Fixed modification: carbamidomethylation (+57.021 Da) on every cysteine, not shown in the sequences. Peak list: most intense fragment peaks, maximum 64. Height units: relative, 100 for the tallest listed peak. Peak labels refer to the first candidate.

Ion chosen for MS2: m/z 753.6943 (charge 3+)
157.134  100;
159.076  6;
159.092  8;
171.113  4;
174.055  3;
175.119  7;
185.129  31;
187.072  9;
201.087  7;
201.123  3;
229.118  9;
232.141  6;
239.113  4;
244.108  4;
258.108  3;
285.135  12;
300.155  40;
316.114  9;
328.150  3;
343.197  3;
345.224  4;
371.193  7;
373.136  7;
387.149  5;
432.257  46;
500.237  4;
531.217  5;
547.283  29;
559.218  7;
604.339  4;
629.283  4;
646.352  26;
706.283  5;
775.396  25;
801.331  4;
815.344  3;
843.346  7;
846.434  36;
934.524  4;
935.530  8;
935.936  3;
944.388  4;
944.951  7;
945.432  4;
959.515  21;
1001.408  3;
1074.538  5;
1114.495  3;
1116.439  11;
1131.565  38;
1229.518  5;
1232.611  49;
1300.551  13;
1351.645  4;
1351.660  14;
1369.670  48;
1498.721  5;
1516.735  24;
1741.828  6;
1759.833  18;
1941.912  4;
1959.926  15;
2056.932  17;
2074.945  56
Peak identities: 175.119 y1 +R, 232.141 y2 +G, 345.224 y3 +L, 432.257 y4 +S, 547.283 y5 +D, 646.352 y6 +V, 775.396 y7 +E, 846.434 y8 +A, 959.515 y9 +I, 1074.538 y10 +D, 1131.565 y11 +G, 1232.611 y12 +T, 1369.670 y13 +H, 1516.735 y14 +F, 1759.833 y16 +GW, 944.951 y17++ +E, 1959.926 y18 +A, 2074.945 y19 +D, 185.129 b2 +AI, 300.155 b3 +D, 371.193 b4 +A, 500.237 b5 +E, 1300.551 b12, 1351.660 y13-H2O, 1498.721 y14-H2O, 1741.828 y16-H2O, 935.936 y17-H2O++, 1941.912 y18-H2O, 2056.932 y19-H2O, 157.134 a2, 343.197 a4, 159.076 int. TG, 171.113 int. LG, 187.072 int. DA, 201.087 int. AE, 201.123 int. SL, 229.118 int. ID, 239.113 int. HT, 244.108 int. GW, 258.108 int. AEG, 285.135 int. FH, 316.114 int. DAE, 373.136 int. DAEG, 159.092 immonium W
Best candidate: AIDAEGWFHTGDIAEVDSLGR (0.99)
Chemical formula: C99H147N27O34 | Calculated monoisotopic mass: 2258.0604 Da | Precursor error: +0.3 ppm | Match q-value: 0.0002 | Neutral mass: 2258.061 Da | Residues the ladder does not order: A1-I2, G6-W7

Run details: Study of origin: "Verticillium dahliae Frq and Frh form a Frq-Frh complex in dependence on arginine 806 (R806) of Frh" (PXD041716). The sample originates from Verticillium dahliae JR2. enzyme=trypsin. The peptides were measured on Q Exactive HF. Processing: isotope clusters collapsed and converted to charge 1; other peaks left as measured.